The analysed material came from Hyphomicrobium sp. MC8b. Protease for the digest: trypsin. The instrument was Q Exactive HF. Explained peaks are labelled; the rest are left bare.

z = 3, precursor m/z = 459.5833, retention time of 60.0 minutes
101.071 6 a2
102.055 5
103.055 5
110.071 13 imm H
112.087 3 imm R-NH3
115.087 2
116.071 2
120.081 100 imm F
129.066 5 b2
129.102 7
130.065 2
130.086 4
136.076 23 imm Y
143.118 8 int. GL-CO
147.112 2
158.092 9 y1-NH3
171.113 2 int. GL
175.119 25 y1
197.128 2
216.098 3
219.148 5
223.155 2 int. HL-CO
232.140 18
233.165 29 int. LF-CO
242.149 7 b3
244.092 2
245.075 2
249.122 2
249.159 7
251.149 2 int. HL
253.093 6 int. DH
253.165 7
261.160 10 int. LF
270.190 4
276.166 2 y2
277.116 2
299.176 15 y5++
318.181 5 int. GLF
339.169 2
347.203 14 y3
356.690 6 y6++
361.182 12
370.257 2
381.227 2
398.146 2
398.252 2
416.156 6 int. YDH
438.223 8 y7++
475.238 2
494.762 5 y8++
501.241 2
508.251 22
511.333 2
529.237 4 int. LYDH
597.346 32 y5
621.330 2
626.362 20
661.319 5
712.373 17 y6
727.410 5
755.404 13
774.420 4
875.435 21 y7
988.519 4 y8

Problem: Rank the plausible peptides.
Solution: AGLFLYDHLATR [near certain, 99%]
Apparently also in the isolation window: LRQLDELFEGR [z=3] - y2 (232.14), b2 (270.19), y3 (361.18), b3 (398.25), y4 (508.25), b4 (511.33), y5 (621.33), b5 (626.36), b6 (755.40)